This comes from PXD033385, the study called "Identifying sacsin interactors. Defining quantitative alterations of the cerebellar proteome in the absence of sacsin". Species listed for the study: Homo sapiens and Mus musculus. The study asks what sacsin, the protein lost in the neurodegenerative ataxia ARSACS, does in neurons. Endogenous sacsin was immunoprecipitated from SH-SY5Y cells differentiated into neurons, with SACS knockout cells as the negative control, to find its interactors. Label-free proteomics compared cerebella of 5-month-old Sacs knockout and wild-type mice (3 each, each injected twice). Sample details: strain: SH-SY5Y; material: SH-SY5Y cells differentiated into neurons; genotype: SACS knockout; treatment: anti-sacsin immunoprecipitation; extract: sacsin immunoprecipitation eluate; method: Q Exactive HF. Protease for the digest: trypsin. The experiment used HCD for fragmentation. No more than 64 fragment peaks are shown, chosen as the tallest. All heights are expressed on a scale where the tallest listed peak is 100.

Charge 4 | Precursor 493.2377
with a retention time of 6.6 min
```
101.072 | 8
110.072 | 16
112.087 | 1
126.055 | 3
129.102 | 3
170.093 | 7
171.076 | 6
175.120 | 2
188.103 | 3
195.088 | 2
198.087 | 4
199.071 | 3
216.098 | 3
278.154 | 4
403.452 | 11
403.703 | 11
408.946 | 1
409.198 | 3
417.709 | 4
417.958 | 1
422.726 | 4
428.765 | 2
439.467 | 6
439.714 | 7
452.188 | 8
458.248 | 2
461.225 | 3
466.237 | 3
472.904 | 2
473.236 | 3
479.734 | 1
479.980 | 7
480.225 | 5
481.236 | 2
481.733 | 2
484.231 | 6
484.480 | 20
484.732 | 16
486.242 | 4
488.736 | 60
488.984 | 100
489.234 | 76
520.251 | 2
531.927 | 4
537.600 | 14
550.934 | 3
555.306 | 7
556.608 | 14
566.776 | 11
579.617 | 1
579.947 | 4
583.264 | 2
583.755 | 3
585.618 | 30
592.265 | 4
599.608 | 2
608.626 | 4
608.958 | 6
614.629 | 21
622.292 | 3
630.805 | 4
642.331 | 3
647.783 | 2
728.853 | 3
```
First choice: QSSGHGRQGSGSGQSPSRGR - 99%
Mods: none; Share of listed intensity explained: 76%; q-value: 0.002; Species: Homo sapiens; Precursor neutral mass: 1968.922 Da; Order not fixed by the main ion series: H5-G6, G9-G11, Q14-G19
Explained peaks:
101.072	a1
110.072	imm H
112.087	imm R-NH3
175.120	y1
188.103	a2
195.088	GH internal
198.087	b2-H2O
199.071	b2-NH3
216.098	b2
278.154	y5-NH3 2+
417.709	y17 4+
417.958	y17 4+ isotope
422.726	y8 2+
439.467	y18 4+
439.714	y18 4+ isotope
458.248	y4-NH3
461.225	y19 4+
466.237	y9 2+
472.904	y14 3+
473.236	y14 3+ isotope
486.242	y10-NH3 2+
488.736	parent-H2O 4+
488.984	parent-NH3 4+
489.234	parent-NH3 4+ isotope
537.600	y16 3+
555.306	y5-NH3
556.608	y17 3+
566.776	y12 2+
583.264	b13-H2O 2+
583.755	b13-NH3 2+
585.618	y18 3+
592.265	b13 2+
614.629	y19 3+
622.292	y13-NH3 2+
630.805	y13 2+
642.331	y6-NH3
647.783	b14-NH3 2+
728.853	y15-NH3 2+